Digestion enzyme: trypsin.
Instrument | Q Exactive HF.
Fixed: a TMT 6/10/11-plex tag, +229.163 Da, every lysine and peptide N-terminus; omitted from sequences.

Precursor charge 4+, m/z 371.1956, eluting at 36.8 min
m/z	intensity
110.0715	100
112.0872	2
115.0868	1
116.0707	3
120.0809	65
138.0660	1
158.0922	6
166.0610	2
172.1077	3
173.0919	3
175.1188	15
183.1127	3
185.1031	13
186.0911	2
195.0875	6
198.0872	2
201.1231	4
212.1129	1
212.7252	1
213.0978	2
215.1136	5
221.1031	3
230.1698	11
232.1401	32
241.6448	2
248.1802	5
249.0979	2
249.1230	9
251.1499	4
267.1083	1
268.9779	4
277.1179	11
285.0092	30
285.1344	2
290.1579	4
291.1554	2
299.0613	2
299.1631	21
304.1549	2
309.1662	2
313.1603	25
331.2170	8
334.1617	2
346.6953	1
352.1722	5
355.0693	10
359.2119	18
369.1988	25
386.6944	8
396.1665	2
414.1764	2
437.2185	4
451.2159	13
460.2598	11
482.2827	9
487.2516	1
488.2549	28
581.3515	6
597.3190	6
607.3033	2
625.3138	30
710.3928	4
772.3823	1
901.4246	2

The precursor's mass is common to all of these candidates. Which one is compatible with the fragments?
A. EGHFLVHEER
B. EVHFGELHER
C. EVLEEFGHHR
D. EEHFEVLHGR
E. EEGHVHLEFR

It is D, EEHFEVLHGR.

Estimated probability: 0.99
Peaks accounted for: {"175.1188": "y1", "232.1401": "y2", "369.1988": "y3", "185.1031": "y3²⁺", "482.2827": "y4", "241.6448": "y4²⁺", "581.3515": "y5", "710.3928": "y6", "359.2119": "b1", "488.2549": "b2", "625.3138": "b3", "313.1603": "b3²⁺", "772.3823": "b4", "386.6944": "b4²⁺", "901.4246": "b5", "451.2159": "b5²⁺", "158.0922": "y1-NH3", "215.1136": "y2-NH3", "352.1722": "y3-NH3", "346.6953": "y6-H2O²⁺", "607.3033": "b3-H2O", "304.1549": "b3-H2O²⁺", "331.2170": "a1", "460.2598": "a2", "597.3190": "a3", "195.0875": "int(HG)", "249.0979": "int(EH-H2O)", "249.1230": "int(FE-CO)", "251.1499": "int(LH)", "267.1083": "int(EH)", "277.1179": "int(FE)", "285.1344": "int(HF)", "396.1665": "int(EHF-H2O)", "414.1764": "int(EHF)", "110.0715": "Imm-H", "112.0872": "Imm-R-NH3", "120.0809": "Imm-F", "230.1698": "cleaved tag"}